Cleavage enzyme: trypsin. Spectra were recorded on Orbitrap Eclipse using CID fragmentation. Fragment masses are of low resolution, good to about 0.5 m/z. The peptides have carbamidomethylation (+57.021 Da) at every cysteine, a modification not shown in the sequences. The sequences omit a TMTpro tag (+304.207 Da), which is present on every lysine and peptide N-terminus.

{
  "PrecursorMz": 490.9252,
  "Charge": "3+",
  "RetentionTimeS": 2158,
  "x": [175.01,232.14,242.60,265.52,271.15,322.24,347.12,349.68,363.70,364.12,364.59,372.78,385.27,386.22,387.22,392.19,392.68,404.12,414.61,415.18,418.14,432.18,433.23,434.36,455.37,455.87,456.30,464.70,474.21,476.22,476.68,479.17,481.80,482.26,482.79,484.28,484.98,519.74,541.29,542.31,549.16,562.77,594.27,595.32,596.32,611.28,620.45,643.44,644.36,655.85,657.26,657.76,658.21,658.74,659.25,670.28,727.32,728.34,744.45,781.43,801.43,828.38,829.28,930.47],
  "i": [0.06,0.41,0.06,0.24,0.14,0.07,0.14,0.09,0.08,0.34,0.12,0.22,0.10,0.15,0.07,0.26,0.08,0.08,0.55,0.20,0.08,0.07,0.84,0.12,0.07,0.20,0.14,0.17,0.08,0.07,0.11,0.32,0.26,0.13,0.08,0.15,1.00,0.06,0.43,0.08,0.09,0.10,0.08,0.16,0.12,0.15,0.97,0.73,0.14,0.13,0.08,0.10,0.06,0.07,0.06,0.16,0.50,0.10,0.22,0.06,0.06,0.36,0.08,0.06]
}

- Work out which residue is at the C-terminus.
  The residue is arginine (R).

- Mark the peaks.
  175.01 y1+, 232.14 y2+, 242.60 y4++, 347.12 y3+, 364.12 y7++, 414.61 y8++, 433.23 b2+, 434.36 b2+ isotope, 484.28 y4+, 484.98 precursor-H2O+++, 519.74 y10++, 541.29 y5+, 542.31 y5+ isotope, 562.77 b9++, 611.28 b10-H2O++, 620.45 b10++, 643.44 b4+, 644.36 b4+ isotope, 670.28 y6+, 727.32 y7+, 728.34 y7+ isotope, 744.45 b5+, 801.43 b6+, 828.38 y8+, 829.28 y8+ isotope, 930.47 b7+

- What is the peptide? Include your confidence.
  GAPLTGEGHDGR
Confidence in the match: secure, 99%

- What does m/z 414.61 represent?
  The signal at m/z 414.61 is annotated y8++: the last 8 residues (TGEGHDGR), charge 2+.

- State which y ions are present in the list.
  y1, y2, y3, y4, y5, y6, y7, y8 and y10.

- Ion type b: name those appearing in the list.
  b2, b4, b5, b6, b7, b9 and b10.